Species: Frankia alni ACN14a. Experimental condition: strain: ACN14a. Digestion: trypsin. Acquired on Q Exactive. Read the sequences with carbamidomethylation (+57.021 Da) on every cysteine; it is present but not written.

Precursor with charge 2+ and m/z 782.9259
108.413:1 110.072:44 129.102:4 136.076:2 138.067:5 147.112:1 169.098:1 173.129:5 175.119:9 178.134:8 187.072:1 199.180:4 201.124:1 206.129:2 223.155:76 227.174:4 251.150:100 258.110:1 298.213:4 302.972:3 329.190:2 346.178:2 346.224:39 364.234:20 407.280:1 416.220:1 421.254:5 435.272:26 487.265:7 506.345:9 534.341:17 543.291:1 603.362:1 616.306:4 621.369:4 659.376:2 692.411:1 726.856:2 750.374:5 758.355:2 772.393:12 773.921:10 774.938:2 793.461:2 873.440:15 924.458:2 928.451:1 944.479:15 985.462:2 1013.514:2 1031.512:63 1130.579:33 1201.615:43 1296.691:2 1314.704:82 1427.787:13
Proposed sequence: HLLAVSATGVEASGPR 99%
Explained intensity: 92% | Backbone bonds with an ion: 13 of 15 | Organism: Frankia alni | Measured neutral mass: 1563.837 Da | Order taken from the database: G9-V10, G14-P15
Peak labels: 110.072 is immonium H; 175.119 is y1; 199.180 is int(LL-CO); 223.155 is a2; 227.174 is int(LL); 251.150 is b2; 298.213 is int(LLA); 329.190 is y3; 346.224 is b3-H2O; 364.234 is b3; 407.280 is a4; 416.220 is y4; 435.272 is b4; 487.265 is y5; 506.345 is a5; 534.341 is b5; 603.362 is b6-H2O; 616.306 is y6; 621.369 is b6; 692.411 is b7; 772.393 is y8; 773.921 is precursor-H2O²⁺; 793.461 is b8; 873.440 is y9; 944.479 is y10; 1013.514 is y11-H2O; 1031.512 is y11; 1130.579 is y12; 1201.615 is y13; 1296.691 is y14-H2O; 1314.704 is y14; 1427.787 is y15